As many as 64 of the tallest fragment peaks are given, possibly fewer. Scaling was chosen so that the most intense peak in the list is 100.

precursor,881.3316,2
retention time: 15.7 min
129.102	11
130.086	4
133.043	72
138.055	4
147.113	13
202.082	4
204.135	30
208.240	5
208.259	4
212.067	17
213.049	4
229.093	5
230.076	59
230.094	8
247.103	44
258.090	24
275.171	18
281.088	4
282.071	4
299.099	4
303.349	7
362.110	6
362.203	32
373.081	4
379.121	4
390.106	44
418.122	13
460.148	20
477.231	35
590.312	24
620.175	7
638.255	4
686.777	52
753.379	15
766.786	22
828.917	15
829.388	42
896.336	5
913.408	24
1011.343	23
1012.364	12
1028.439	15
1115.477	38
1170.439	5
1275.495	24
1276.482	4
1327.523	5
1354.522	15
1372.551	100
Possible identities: no confident match

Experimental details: Origin (species): Homo sapiens. The sample: material: cell-derived xenograft tumor; extract: HA-agarose immunoprecipitate, tryptic digest. The protease here was trypsin. MS/MS on Q Exactive HF, fragmentation by HCD.